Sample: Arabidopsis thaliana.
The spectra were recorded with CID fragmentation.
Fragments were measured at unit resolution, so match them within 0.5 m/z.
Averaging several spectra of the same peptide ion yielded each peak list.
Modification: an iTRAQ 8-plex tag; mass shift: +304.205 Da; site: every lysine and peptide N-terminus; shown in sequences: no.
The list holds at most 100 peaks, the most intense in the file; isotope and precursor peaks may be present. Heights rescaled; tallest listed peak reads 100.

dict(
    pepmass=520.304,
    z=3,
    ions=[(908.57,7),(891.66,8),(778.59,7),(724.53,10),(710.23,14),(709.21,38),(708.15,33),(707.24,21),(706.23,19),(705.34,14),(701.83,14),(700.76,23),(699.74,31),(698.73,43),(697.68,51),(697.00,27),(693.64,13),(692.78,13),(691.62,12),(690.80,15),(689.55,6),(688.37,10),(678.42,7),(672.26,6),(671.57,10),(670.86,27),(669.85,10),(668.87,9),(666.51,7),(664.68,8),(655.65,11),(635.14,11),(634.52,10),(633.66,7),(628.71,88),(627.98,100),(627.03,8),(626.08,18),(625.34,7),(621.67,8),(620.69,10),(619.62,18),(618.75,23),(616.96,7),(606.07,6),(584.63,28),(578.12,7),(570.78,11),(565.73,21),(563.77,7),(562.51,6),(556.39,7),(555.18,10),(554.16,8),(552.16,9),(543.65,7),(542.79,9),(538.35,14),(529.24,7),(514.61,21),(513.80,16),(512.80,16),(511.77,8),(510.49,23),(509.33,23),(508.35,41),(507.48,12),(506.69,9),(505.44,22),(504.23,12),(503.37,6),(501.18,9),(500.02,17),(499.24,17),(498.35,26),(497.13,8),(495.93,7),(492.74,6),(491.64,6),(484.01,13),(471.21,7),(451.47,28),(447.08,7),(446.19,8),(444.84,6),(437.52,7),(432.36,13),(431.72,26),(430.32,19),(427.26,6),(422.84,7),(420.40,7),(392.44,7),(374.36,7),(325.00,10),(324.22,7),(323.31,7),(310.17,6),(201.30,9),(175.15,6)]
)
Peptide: SLGGSRPGLPTGR (firm, 99%)
Modified residues: only the fixed ones; Molecular formula: C59[13C]7H115N22[15N]O20; Bonds covered: 7 of 12; Source protein: Plastid-lipid-associated protein 6, chloroplastic (PAP6, Q9LW57); Location: 151-163; Order not fixed by the main ion series: G4-R6, P7-L9, P10-T11
Explained peaks: 175.15 [y(1)], 430.32 [y(4)], 697.68 [y(7)], 584.63 [y(12)++], 392.44 [b(1)], 505.44 [b(2)], 562.51 [b(3)], 565.73 [b(9)++], 664.68 [b(11)++], 688.37 [b(5)-H2O], 514.61 [parent-H2O+++]